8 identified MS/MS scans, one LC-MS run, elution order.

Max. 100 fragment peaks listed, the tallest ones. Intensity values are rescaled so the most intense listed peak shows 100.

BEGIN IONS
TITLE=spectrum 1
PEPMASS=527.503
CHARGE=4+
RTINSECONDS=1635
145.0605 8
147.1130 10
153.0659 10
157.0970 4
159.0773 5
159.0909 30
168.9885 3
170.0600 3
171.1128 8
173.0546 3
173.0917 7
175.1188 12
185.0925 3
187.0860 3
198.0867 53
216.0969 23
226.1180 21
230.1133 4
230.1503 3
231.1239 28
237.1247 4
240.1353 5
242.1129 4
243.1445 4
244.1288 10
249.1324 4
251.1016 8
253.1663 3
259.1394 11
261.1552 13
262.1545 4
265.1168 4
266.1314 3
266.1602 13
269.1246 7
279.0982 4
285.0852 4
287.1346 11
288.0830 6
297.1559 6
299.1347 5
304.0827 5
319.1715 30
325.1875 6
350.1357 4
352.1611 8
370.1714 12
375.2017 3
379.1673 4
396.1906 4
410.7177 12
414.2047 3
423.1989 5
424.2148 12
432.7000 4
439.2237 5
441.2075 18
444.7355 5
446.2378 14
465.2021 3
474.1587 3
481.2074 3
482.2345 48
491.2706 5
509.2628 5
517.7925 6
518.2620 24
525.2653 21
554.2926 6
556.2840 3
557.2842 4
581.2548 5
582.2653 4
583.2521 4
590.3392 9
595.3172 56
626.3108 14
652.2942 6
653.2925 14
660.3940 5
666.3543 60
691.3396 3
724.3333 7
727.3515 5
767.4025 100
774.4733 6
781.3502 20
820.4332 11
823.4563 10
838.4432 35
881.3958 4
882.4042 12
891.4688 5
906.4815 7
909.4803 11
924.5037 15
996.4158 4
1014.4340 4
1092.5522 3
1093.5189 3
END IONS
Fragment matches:
147.1130 y1
261.1552 y2
424.2148 y3
525.2653 y4
626.3108 y5
727.3515 y6
1014.4340 y9
266.1602 b2
491.2706 b4
590.3392 b5
906.4815 b8
1092.5522 b9
243.1445 y2-H2O
244.1288 y2-NH3
881.3958 y8-H2O
441.2075 y8-H2O^2
996.4158 y9-H2O
249.1324 b2-NH3
444.7355 b8-H2O^2
159.0909 immonium W
882.4042 y8-H2O 13C
ID: KHPQVNTTWN[+0.9840]GDTTTYNK isolated at M+1
Confidence: 0.90
Measured neutral mass: 2105.983 Da (M+1 peak) | Residues the ladder does not order: K1-H2, P3-Q4, N6-T8, N10-D12

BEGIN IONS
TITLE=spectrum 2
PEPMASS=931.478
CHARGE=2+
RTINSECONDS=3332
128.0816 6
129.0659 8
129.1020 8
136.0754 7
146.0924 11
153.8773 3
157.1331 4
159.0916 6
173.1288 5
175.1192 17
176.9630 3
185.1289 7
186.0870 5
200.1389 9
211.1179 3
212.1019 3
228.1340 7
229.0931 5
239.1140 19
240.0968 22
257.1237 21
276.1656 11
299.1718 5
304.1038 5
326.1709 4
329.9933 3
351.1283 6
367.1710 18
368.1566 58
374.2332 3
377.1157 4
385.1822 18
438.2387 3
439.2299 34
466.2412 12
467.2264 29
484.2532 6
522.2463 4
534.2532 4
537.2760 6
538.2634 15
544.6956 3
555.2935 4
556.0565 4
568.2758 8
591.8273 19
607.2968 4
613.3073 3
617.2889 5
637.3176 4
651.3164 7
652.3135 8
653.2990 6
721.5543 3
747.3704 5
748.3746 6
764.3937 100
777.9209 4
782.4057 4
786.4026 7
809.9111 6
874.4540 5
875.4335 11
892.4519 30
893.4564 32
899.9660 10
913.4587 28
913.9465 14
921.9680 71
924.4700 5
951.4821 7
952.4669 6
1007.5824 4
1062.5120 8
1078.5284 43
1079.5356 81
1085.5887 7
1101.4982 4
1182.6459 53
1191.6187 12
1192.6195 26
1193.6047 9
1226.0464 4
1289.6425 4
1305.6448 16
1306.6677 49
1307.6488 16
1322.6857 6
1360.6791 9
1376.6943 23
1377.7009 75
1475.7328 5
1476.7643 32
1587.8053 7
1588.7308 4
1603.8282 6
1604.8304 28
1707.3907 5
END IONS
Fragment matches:
175.1192 y1
276.1656 y2
439.2299 y3
568.2758 y4
764.3937 y6
892.4519 y7
1078.5284 y8
1191.6187 y9
1305.6448 y10
1376.6943 y11
1603.8282 y13
257.1237 b2
385.1822 b3
484.2532 b4
555.2935 b5
782.4057 b7
1193.6047 b10
747.3704 y6-NH3
874.4540 y7-H2O
875.4335 y7-NH3
239.1140 b2-H2O
240.0968 b2-NH3
367.1710 b3-H2O
368.1566 b3-NH3
466.2412 b4-H2O
467.2264 b4-NH3
537.2760 b5-H2O
538.2634 b5-NH3
651.3164 b6-H2O
652.3135 b6-NH3
951.4821 b8-NH3
1079.5356 b9-NH3
921.9680 parent-NH3^2
186.0870 internal-AN
200.1389 internal-QV-CO
228.1340 internal-QV
299.1718 internal-QVA
326.1709 internal-PVE
136.0754 immonium Y
159.0916 immonium W
748.3746 y6-NH3 13C
893.4564 y7 13C
1192.6195 y9 13C
1377.7009 y11 13C
1604.8304 y13 13C
ID: QQQVANLWQPVEYTR isolated at M+2
Confidence: 0.99
Measured neutral mass: 1860.941 Da (M+2 peak) | Residues the ladder does not order: none

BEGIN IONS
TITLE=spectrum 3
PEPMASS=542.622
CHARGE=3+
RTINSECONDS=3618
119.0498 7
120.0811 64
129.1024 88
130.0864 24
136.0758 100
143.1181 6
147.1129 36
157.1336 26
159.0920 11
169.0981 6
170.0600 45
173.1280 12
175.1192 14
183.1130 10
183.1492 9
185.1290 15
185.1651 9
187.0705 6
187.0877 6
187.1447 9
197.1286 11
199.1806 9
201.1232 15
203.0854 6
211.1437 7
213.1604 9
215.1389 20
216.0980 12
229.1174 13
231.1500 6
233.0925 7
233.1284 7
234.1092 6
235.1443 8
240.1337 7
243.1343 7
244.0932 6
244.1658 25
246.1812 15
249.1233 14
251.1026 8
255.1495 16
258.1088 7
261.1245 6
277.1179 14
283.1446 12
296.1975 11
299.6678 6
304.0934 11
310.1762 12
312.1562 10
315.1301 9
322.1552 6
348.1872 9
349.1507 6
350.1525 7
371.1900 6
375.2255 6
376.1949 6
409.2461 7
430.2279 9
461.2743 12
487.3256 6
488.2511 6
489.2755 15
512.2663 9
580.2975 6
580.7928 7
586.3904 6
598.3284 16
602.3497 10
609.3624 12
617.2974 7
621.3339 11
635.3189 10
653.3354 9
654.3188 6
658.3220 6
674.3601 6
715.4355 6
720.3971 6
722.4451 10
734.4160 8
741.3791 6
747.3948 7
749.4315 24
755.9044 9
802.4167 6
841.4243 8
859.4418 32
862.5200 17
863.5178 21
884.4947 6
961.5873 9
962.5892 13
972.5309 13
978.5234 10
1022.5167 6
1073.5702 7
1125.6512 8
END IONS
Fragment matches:
147.1129 y1
348.1872 y3
461.2743 y4
598.3284 y5
299.6678 y5^2
802.4167 y7
859.4418 y8
430.2279 y8^2
972.5309 y9
1073.5702 y10
653.3354 b5
129.1024 y1-H2O
130.0864 y1-NH3
841.4243 y8-H2O
635.3189 b5-H2O
120.0811 immonium F
ID: KFEFTIGGFHLNSK isolated at M+1
Confidence: 0.99
Measured neutral mass: 1624.844 Da (M+1 peak) | Residues the ladder does not order: K1-F4, G8-F9, N12-S13

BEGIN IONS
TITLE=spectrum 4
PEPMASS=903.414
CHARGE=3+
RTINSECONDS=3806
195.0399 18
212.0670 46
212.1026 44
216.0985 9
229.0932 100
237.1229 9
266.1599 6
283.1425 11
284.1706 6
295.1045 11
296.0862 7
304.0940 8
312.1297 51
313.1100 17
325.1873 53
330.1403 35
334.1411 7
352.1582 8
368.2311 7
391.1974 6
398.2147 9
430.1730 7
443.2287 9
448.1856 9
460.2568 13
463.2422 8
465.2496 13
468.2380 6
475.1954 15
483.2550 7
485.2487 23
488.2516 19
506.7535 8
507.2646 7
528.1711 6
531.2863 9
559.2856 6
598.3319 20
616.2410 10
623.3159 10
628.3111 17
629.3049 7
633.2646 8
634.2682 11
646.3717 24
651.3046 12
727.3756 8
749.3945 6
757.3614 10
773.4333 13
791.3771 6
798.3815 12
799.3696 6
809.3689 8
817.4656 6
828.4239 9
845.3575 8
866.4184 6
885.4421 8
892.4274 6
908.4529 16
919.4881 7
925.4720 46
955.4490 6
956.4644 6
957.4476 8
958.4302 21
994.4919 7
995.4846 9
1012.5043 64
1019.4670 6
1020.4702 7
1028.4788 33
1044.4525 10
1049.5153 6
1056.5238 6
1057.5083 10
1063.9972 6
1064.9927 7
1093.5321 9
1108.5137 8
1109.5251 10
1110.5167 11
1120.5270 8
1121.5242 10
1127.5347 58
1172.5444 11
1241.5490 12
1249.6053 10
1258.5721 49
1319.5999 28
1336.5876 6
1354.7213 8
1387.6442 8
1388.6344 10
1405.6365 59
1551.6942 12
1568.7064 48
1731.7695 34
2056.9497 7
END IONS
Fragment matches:
284.1706 y2
398.2147 y3
485.2487 y4
598.3319 y5
727.3756 y6
828.4239 y7
925.4720 y8
463.2422 y8^2
1012.5043 y9
506.7535 y9^2
1127.5347 y10
1258.5721 y11
1405.6365 y12
1568.7064 y13
1731.7695 y14
1028.4788 y17^2
1063.9972 y18^2
229.0932 b2
330.1403 b3
266.1599 y2-H2O
908.4529 y8-NH3
994.4919 y9-H2O
995.4846 y9-NH3
1109.5251 y10-H2O
1110.5167 y10-NH3
1241.5490 y11-NH3
1387.6442 y12-H2O
1388.6344 y12-NH3
1551.6942 y13-NH3
1019.4670 y17-H2O^2
212.0670 b2-NH3
312.1297 b3-H2O
313.1100 b3-NH3
475.1954 b4-H2O
633.2646 b6-H2O
957.4476 b9-H2O
958.4302 b9-NH3
212.1026 internal-PN
216.0985 internal-NT
283.1425 internal-APN
325.1873 internal-PNL
391.1974 internal-NLY
488.2516 internal-PNLY
798.3815 internal-PNLYYF
634.2682 b6-H2O 13C
ID: NNTYSAPNLYYFMDSPTELSNHK isolated at M+2
Confidence: 0.99
Measured neutral mass: 2707.220 Da (M+2 peak) | Residues the ladder does not order: Y4-S5, P7-L9, H22-K23

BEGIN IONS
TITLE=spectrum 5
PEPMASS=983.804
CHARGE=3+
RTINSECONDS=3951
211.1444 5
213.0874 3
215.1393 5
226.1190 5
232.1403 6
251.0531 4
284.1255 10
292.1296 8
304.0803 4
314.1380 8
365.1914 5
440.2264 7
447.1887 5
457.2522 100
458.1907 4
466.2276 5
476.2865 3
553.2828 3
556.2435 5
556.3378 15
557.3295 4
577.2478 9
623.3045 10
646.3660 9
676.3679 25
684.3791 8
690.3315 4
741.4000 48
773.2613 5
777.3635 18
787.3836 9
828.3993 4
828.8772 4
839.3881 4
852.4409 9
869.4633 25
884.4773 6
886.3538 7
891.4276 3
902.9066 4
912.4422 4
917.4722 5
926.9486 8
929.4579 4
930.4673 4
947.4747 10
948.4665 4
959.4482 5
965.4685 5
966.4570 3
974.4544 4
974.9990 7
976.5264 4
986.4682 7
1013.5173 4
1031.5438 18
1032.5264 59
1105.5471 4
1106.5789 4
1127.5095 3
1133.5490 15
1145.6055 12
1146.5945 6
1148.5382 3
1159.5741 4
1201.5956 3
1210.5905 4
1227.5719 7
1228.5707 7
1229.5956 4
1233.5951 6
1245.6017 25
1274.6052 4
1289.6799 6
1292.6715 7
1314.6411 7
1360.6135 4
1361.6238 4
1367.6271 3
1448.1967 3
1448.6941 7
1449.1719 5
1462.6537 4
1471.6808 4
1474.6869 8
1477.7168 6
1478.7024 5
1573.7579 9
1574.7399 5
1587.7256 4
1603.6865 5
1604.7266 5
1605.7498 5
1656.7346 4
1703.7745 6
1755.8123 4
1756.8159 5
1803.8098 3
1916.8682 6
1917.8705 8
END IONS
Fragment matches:
577.2478 y5
690.3315 y6
777.3635 y7
947.4747 y9
1148.5382 y11
1245.6017 y12
623.3045 y12^2
1360.6135 y13
1474.6869 y14
1603.6865 y15
828.3993 b7
929.4579 b8
986.4682 b9
1133.5490 b10
1227.5719 y12-H2O
1228.5707 y12-NH3
912.4422 b8-NH3
1229.5956 b11-NH3
215.1393 a2
1105.5471 a10
930.4673 b8 13C
1361.6238 y13 13C
ID: IEDDKNITGFIVENDPSNGISLGDEEK isolated at M+1
Confidence: 0.90
Other possibilities: IEDDKNITGFIVEN[+0.9840]DPSNGISLGDEEK 0.10
Measured neutral mass: 2948.390 Da (M+1 peak) | Residues the ladder does not order: I1-I7, I11-V12, S17-N18, G19-I20, G23-K27

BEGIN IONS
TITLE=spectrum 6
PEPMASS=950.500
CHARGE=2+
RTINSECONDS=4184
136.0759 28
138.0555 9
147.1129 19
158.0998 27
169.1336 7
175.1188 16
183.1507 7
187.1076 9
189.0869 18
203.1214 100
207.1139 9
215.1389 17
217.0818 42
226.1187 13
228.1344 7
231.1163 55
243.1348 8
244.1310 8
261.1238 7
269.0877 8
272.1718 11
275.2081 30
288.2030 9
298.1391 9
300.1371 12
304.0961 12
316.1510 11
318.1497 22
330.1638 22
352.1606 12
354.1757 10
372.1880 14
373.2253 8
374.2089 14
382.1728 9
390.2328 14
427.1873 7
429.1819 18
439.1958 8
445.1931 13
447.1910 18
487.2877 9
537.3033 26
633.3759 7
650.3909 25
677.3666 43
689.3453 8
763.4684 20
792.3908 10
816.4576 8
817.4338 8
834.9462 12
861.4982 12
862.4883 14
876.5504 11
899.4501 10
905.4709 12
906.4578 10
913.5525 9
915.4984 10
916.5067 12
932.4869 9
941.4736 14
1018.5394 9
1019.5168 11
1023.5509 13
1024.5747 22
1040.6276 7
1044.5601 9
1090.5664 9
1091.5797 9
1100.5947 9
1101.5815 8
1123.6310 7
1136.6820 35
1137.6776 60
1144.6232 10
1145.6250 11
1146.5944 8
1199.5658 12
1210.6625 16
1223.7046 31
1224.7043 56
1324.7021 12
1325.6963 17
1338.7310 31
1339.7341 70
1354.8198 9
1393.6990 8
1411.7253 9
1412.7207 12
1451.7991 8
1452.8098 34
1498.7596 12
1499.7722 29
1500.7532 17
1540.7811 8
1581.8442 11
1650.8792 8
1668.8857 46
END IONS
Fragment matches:
147.1129 y1
275.2081 y2
390.2328 y3
537.3033 y4
650.3909 y5
763.4684 y6
876.5504 y7
1136.6820 y9
1223.7046 y10
1338.7310 y11
1451.7991 y12
231.1163 b2
318.1497 b3
447.1910 b4
1650.8792 y14-NH3
300.1371 b3-H2O
429.1819 b4-H2O
203.1214 a2
298.1391 internal-VSE-H2O
316.1510 internal-VSE
330.1638 internal-SEL
374.2089 internal-PYI
445.1931 internal-SELD
136.0759 immonium Y
1137.6776 y9 13C
1224.7043 y10 13C
1339.7341 y11 13C
1452.8098 y12 13C
ID: MVSELDSPYILLFDKK isolated at M+2
Confidence: 0.99
Measured neutral mass: 1898.985 Da (M+2 peak) | Residues the ladder does not order: M1-V2, P8-Y9

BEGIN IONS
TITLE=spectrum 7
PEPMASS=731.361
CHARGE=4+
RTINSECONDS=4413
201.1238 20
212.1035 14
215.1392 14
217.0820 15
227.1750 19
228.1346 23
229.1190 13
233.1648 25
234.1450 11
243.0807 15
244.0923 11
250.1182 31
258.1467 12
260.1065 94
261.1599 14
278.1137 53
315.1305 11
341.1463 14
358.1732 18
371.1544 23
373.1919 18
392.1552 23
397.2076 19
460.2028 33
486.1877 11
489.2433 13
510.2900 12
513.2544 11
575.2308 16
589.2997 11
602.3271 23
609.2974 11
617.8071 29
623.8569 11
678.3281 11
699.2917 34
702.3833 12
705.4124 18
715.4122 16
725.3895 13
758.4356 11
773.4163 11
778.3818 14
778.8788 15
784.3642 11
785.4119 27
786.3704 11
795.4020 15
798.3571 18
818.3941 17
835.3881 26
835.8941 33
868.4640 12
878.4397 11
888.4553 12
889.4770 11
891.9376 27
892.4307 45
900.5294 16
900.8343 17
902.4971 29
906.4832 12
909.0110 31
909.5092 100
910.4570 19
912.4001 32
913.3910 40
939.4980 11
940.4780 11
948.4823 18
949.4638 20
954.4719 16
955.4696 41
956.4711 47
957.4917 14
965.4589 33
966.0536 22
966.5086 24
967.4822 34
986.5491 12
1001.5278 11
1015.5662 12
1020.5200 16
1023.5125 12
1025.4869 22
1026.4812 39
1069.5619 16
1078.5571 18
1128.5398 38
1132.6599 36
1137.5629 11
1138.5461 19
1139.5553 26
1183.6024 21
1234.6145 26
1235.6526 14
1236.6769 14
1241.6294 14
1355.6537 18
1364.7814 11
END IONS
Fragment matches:
818.3941 y7
965.4589 y8
1128.5398 y9
1241.6294 y10
1355.6537 y11
678.3281 y11^2
778.3818 y13^2
835.3881 y14^2
891.9376 y15^2
948.4823 y16^2
358.1732 b3
699.2917 b6
798.3571 b7
913.3910 b8
1026.4812 b9
1139.5553 b10
258.1467 y2-H2O
341.1463 b3-NH3
1234.6145 b11-H2O
617.8071 b11-H2O^2
888.4553 b16-H2O^2
315.1305 internal-NEA
778.8788 y13^2 13C
835.8941 y14^2 13C
ID: KNDPEDVN[+0.9840]LILNEANLYFNQGDKEK isolated at M+1
Confidence: 0.85
Other possibilities: something unlisted 0.15
Measured neutral mass: 2921.415 Da (M+1 peak) | Residues the ladder does not order: K1-D3, P4-D6, E13-A14, N19-K25

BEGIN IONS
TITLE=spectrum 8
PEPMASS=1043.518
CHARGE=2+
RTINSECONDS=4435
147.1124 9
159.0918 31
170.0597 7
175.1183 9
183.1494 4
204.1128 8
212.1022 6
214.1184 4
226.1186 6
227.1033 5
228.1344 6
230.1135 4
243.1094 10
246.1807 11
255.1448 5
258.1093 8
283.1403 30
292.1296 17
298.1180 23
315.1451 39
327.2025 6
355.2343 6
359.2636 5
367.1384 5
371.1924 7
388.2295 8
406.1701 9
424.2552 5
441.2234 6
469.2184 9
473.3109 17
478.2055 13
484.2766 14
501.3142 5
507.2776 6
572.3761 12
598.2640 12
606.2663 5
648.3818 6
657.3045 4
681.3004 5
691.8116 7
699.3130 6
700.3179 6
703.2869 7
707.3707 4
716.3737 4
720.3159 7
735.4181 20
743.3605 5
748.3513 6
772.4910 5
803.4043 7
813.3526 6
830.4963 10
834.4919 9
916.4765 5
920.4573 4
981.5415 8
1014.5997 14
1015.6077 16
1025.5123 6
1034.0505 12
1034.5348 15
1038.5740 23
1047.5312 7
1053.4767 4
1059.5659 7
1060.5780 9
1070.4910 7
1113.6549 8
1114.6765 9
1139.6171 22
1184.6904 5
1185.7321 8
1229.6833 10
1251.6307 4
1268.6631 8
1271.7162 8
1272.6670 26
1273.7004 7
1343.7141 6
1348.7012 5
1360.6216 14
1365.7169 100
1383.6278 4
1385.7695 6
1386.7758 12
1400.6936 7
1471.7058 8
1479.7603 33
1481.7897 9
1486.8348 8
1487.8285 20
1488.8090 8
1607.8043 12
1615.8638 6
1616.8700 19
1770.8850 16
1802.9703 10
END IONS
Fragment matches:
175.1183 y1
388.2295 y3
501.3142 y4
648.3818 y5
735.4181 y6
834.4919 y7
981.5415 y8
1038.5740 y9
1139.6171 y10
1268.6631 y11
1365.7169 y12
1479.7603 y13
1607.8043 y14
1770.8850 y15
315.1451 b2
478.2055 b3
606.2663 b4
720.3159 b5
1251.6307 y11-NH3
1348.7012 y12-NH3
298.1180 b2-NH3
703.2869 b5-NH3
327.2025 internal-LNV
406.1701 internal-YQN
159.0918 immonium W
ID: WQYQNPETGFVSFLNVR isolated at M+1
Confidence: 0.99
Measured neutral mass: 2085.021 Da (M+1 peak) | Residues the ladder does not order: W1-Q2, N15-V16

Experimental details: The sample was taken from Maribacter sp. MAR_2009_72. The sample: strain: MAR_2009_72 (DSM 29384); material: cells; medium: HaHa_100V with 0.3 g/L casamino acids; treatment: galactose; dose: 2 g/L; time: harvest at OD600 0.25. Protease: trypsin. Spectra from Q Exactive HF, fragmentation method HCD.